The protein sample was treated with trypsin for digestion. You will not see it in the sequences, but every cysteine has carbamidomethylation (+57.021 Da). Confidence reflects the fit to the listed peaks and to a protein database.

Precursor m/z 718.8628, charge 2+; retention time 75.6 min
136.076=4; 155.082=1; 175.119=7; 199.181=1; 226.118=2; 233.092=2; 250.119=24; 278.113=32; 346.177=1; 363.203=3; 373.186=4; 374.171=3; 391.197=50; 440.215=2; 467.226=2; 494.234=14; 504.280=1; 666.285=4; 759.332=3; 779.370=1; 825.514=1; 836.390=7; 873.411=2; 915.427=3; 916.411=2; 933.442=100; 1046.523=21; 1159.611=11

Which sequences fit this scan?
NYIIPGLGDFGDR, almost certain, 99%

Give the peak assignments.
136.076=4 immonium Y; 155.082=1 internal PG; 175.119=7 y1+; 199.181=1 unknown; 226.118=2 unknown; 233.092=2 unknown; 250.119=24 a2+; 278.113=32 b2+; 346.177=1 unknown; 363.203=3 a3+; 373.186=4 b3-H2O+; 374.171=3 b3-NH3+; 391.197=50 b3+; 440.215=2 internal PGLGD; 467.226=2 y9++; 494.234=14 y4+; 504.280=1 b4+; 666.285=4 y6+; 759.332=3 unknown; 779.370=1 y7+; 825.514=1 unknown; 836.390=7 y8+; 873.411=2 unknown; 915.427=3 y9-H2O+; 916.411=2 y9-NH3+; 933.442=100 y9+; 1046.523=21 y10+; 1159.611=11 y11+

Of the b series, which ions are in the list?
b2, b3 and b4.